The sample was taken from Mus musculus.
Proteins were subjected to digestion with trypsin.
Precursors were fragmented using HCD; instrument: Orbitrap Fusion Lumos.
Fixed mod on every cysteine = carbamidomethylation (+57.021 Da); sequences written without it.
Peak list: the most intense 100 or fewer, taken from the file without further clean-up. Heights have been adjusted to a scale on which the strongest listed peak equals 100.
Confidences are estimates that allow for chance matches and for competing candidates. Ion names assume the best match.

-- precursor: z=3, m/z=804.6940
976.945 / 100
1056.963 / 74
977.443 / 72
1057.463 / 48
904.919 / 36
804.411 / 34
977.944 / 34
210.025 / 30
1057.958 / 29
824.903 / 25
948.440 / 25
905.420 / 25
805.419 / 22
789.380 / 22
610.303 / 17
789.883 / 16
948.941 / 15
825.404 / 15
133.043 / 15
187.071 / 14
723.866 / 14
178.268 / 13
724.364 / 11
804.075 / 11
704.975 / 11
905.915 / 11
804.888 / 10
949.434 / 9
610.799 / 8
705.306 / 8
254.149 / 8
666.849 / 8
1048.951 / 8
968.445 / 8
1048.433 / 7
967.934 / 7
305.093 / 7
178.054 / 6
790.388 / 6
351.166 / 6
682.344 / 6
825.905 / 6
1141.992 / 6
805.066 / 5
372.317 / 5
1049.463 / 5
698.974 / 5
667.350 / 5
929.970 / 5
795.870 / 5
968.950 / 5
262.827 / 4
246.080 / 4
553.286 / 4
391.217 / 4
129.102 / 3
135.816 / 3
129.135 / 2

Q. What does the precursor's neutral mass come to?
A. First m/z − 1.00728, then × 3: 2411.060 Da.

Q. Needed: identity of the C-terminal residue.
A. Arginine, symbol R.

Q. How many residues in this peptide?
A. 22 residues long.

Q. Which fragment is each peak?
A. 553.286 is y10^2 | 610.303 is y11^2 +N | 666.849 is y12^2 +I | 723.866 is y13^2 +N | 789.380 is y14^2 +M | 824.903 is y15^2 +A | 904.919 is y16^2 +C | 948.440 is y17^2 +S | 976.945 is y18^2 +G | 1056.963 is y19^2 +C | 704.975 is y19^3 | 187.071 is b2 +EG | 967.934 is y18-18^2 | 305.093 is internal CGS | 133.043 is C(cam) immonium | 610.799 is y11^2 isotope | 667.350 is y12^2 isotope | 705.306 is y19^3 isotope | 724.364 is y13^2 isotope | 789.883 is y14^2 isotope | 790.388 is y14^2 2nd isotope | 825.404 is y15^2 isotope | 825.905 is y15^2 2nd isotope | 905.420 is y16^2 isotope | 905.915 is y16^2 2nd isotope | 948.941 is y17^2 isotope | 977.443 is y18^2 isotope | 977.944 is y18^2 2nd isotope | 1057.463 is y19^2 isotope | 1057.958 is y19^2 2nd isotope

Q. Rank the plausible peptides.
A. EGICGSCAMNINGGNTLACTRR [confident, 99%]